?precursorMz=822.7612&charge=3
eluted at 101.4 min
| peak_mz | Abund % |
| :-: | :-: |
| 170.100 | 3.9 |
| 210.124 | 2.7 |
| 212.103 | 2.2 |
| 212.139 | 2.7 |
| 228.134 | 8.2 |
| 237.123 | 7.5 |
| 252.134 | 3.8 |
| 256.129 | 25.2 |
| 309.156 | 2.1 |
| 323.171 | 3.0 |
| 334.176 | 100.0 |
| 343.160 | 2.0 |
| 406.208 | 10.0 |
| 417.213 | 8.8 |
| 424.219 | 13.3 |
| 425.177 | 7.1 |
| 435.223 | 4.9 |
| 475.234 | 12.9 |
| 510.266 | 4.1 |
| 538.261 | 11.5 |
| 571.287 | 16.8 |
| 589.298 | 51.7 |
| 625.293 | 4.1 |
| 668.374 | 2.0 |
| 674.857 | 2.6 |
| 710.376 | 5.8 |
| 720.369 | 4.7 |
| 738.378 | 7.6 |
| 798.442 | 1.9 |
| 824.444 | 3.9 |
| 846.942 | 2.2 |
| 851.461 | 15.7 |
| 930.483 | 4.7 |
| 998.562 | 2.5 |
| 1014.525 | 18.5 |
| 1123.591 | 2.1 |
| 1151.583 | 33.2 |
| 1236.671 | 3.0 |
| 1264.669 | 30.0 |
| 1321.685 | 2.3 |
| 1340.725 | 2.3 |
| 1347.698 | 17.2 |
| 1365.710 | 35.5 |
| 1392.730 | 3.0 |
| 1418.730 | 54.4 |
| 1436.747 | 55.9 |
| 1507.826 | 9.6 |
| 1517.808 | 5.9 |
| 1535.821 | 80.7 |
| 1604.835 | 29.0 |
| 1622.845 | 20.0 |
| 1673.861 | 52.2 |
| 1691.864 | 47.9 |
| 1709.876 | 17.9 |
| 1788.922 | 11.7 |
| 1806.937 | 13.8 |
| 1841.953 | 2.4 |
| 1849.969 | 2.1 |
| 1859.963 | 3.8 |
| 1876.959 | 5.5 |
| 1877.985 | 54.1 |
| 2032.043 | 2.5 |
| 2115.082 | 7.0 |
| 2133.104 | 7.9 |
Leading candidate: AESHLSLLYHLTAVSSPAPGTPAF
Posterior probability: 99%
Mods: none
Elemental formula: C113H172N28O34
Theoretical neutral mass: 2465.2591 Da
Error: +1.1 ppm
Protein: IgG receptor FcRn large subunit p51 (FCGRT, P55899)
Residues: 24-47
Taxon: Homo sapiens
Precursor neutral mass: 2465.262 Da
Ions assigned: {"237.12": "y2", "256.13": "internal SPA", "323.17": "internal PAPG", "334.18": "y3", "343.16": "internal SSPA", "417.21": "y4-H2O", "424.22": "internal PAPGT", "425.18": "b4", "435.22": "y4", "510.27": "a5", "538.26": "b5", "571.29": "y6-H2O", "589.30": "y6", "625.29": "b6", "720.37": "b7-H2O", "738.38": "b7", "851.46": "b8", "930.48": "b18-H2O²⁺", "1014.53": "b9", "1123.59": "a10", "1151.58": "b10", "1236.67": "a11", "1264.67": "b11", "1347.70": "b12-H2O", "1365.71": "b12", "1418.73": "b13-H2O", "1436.75": "b13", "1507.83": "a14", "1517.81": "b14-H2O", "1535.82": "b14", "1604.84": "b15-H2O", "1622.85": "b15", "1691.86": "b16-H2O", "1709.88": "b16", "1788.92": "b17-H2O", "1806.94": "b17", "1849.97": "a18", "1859.96": "b18-H2O", "1877.99": "b18", "2032.04": "b20", "2115.08": "b21-H2O", "2133.10": "b21"}

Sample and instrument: The sample originates from Homo sapiens. Sample details: material: lung tumor tissue; clinical group: non-small cell lung carcinoma; extract: MHC class I immunoprecipitation (W6/32), eluted peptides. No protease was used to prepare these peptides. Recorded on orbitrap.